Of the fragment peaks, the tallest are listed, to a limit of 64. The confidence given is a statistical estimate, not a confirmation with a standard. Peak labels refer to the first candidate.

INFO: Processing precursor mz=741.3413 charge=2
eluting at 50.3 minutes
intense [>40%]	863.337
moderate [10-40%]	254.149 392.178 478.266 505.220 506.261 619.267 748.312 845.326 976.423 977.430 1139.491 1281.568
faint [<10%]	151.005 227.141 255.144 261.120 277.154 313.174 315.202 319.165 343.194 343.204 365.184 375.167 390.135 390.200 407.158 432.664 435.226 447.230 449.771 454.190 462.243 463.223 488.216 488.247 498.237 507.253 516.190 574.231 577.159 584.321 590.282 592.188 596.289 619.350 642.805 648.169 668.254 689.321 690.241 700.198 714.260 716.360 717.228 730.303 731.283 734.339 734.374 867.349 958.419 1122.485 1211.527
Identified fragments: 254.149 = b(3)-H2O | 277.154 = int. YL | 315.202 = a(4) | 343.194 = b(4) | 390.200 = y(3) | 463.223 = int. AYLD | 478.266 = a(5) | 488.247 = b(5)-H2O | 505.220 = y(4) | 506.261 = b(5) | 619.267 = y(5) | 619.350 = b(6) | 716.360 = b(7)-H2O | 730.303 = y(6)-H2O | 731.283 = y(6)-NH3 | 734.374 = b(7) | 748.312 = y(6) | 845.326 = y(7)-H2O | 863.337 = y(7) | 958.419 = y(8)-H2O | 976.423 = y(8) | 1139.491 = y(9) | 1281.568 = y(11)
Peptide candidates:
1) LSAAYLDENDNEK (99%)
Calculated mass: 1480.6682 Da | Precursor error: -0.1 ppm | Cleavages seen: 8 of 12 | Taxon: Schizosaccharomyces pombe | Measured neutral mass: 1480.668 Da

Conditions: The sample was prepared from Schizosaccharomyces pombe 927. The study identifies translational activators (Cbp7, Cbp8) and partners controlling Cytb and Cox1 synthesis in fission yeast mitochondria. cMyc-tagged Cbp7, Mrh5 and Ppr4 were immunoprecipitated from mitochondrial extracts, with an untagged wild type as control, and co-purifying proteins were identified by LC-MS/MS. The sample: material: mitochondria; extract: anti-cMyc immunoprecipitate. The proteins were cleaved with trypsin. Analysis was carried out on timsTOF Pro.